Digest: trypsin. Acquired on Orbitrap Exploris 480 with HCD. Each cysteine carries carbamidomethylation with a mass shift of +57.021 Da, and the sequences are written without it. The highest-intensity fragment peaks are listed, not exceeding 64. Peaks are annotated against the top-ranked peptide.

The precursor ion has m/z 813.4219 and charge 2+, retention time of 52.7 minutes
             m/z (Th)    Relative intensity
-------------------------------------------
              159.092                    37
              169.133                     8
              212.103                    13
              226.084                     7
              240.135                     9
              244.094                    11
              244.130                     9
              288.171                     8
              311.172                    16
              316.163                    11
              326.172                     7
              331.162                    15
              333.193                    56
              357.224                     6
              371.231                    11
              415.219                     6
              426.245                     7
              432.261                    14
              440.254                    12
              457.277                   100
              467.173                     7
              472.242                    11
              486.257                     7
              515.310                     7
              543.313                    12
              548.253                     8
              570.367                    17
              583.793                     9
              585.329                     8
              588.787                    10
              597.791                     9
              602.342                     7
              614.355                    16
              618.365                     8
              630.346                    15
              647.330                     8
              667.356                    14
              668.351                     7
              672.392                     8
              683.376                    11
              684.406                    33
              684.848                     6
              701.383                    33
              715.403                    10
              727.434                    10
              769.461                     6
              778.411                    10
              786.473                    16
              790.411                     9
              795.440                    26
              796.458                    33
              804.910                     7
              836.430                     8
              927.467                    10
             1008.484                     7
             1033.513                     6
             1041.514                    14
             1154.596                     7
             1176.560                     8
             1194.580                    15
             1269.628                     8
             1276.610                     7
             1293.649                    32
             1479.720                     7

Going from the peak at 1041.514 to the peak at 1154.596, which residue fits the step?
The gap comes to 113.082. The residue that fits is leucine or isoleucine (L/I), residue mass 113.084.

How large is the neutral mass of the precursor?
The calculation (m/z − 1.00728) × 2 returns 1624.829 Da.

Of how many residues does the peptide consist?
Residues: 14.

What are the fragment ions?
333.193: y(2) +WK, 432.261: y(3) +V, 618.365: y(5) +SV, 790.411: y(7) +GD, 927.467: y(8) +H, 1041.514: y(9) +N, 1154.596: y(10) +I, 1269.628: y(11) +D, 684.848: y(12)²⁺ +V, 472.242: b(4), 585.329: b(5) +I, 836.430: b(7) +NH, 1008.484: b(9) +GD, 548.253: b(10)²⁺ +S, 1194.580: b(11) +V, 597.791: b(11)²⁺, 1293.649: b(12) +V, 647.330: b(12)²⁺, 1479.720: b(13) +W, 316.163: y(2)-NH3, 240.135: b(2)-H2O, 1176.560: b(11)-H2O, 588.787: b(11)-H2O²⁺, 1276.610: b(12)-NH3, 804.910: precursor-NH3²⁺, 159.092: imm W

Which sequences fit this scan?
KEVDINHGDSVVWK
Match confidence: 0.99
Other possibilities: none found

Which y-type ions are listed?
y2, y3, y5, y7, y8, y9, y10, y11 and y12.